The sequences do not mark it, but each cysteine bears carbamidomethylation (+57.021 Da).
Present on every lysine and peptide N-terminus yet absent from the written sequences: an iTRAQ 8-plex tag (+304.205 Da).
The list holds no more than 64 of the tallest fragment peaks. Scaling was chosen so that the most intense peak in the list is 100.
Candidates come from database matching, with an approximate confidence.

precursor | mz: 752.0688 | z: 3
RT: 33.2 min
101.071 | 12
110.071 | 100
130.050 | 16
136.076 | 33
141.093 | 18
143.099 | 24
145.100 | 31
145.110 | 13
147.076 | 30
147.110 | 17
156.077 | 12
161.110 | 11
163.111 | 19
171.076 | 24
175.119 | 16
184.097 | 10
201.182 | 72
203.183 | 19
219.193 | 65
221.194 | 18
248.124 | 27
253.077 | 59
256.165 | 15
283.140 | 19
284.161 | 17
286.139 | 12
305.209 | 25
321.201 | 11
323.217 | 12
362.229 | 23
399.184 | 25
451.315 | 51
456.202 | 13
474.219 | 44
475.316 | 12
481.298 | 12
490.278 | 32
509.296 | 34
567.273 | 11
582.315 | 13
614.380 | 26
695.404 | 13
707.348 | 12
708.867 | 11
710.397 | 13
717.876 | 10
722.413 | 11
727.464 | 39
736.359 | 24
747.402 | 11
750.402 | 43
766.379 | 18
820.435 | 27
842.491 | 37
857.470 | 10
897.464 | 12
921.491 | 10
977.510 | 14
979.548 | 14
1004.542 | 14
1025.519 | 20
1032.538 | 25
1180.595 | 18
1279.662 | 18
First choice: SGEELIAQQHFGSDK
Posterior probability: 90%
Mods: only the fixed ones | Formula: C84[13C]14H156N26[15N]2O32 | Mass error: -0.2 ppm | Matched intensity: 20% | Backbone bonds with an ion: 6 of 14 | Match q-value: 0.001 | Species: Penaeus vannamei | Order taken from the database: S1-E4, I6-A7, Q8-H10, G12-D14
Peak identities: imm(Q) at 101.071 | imm(H) at 110.071 | whole tag at 305.209 | y1 at 451.315 | b4 at 707.348 | y10-H2O++ at 708.867 | y4 at 710.397 | y10++ at 717.876 | b5 at 820.435 | y5 at 857.470 | y6-NH3 at 977.510 | b7 at 1004.542

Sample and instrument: The sample was prepared from Penaeus vannamei. The sample: material: hepatopancreas; treatment: white spot syndrome virus infection; time: 12 h post infection. Proteins were digested with trypsin. Measurements were performed with Q Exactive HF as the instrument.